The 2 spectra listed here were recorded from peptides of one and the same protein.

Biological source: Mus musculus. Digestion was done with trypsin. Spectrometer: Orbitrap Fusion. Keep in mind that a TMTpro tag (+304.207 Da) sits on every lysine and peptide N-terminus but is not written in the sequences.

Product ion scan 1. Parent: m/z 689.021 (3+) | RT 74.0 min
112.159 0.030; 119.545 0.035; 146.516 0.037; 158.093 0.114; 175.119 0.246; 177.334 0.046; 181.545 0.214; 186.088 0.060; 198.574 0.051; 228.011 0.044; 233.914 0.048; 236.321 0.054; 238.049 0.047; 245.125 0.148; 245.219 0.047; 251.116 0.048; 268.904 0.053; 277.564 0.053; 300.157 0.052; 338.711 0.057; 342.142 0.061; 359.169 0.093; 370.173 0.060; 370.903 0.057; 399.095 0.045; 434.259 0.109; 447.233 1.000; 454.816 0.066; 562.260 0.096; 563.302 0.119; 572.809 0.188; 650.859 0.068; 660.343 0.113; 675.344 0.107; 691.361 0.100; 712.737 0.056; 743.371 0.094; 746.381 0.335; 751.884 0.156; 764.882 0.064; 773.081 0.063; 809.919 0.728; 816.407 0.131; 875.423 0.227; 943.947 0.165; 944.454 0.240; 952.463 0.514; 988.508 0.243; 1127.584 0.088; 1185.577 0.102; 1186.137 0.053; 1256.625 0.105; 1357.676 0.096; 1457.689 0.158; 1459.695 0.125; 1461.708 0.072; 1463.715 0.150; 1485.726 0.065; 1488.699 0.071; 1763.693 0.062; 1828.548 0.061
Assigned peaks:
- 158.093: y1-NH3
- 175.119: y1
- 186.088: internal AN
- 245.125: y2-NH3
- 300.157: internal ALD
- 359.169: y3-NH3
- 434.259: b1
- 447.233: y4
- 562.260: y5
- 563.302: b2
- 572.809: y10²⁺
- 660.343: b8²⁺
- 675.344: y6
- 691.361: b3
- 743.371: y13-NH3²⁺
- 746.381: y7
- 751.884: y13²⁺
- 809.919: b11²⁺
- 816.407: y14²⁺
- 875.423: y8
- 988.508: y9
- 1127.584: y10-NH3
- 1256.625: y11-NH3
- 1357.676: y12-NH3
- 1485.726: y13-NH3
Match: EEQTERLEALDANSR
Estimated probability: 99%

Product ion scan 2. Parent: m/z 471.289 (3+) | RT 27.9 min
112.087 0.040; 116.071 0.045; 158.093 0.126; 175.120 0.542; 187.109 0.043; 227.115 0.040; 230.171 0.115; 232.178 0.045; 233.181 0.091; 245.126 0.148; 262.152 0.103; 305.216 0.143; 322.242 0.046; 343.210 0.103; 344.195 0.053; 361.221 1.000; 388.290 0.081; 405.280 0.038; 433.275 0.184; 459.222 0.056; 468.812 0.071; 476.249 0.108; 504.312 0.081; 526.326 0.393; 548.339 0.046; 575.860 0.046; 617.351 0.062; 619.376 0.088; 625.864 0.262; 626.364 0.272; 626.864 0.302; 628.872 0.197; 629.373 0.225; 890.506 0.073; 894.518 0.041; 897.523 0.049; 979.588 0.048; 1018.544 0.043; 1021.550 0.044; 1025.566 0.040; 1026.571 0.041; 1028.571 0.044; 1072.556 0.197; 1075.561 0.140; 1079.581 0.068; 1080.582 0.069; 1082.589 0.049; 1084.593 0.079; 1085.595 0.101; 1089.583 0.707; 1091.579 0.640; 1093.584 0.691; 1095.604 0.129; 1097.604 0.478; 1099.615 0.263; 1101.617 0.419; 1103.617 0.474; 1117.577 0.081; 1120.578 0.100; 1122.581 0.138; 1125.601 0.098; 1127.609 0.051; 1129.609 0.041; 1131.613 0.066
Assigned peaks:
- 112.087: R-NH3 immonium
- 158.093: y1-NH3
- 175.120: y1
- 245.126: y2-NH3
- 262.152: y2
- 305.216: whole tag
- 343.210: y3-H2O
- 344.195: y3-NH3
- 361.221: y3
- 405.280: a1
- 433.275: b1
- 459.222: y4-NH3
- 468.812: b3²⁺
- 476.249: y4
- 504.312: b2
- 526.326: b4²⁺
- 575.860: b5²⁺
- 619.376: b6²⁺
- 979.588: y6
Match: QAKDVSR
Estimated probability: 99%

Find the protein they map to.
Clathrin light chain A (Clta, O08585).

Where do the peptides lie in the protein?
EEQTERLEALDANSR (114-128), QAKDVSR (214-220).

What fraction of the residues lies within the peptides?
22/235 residues (9%).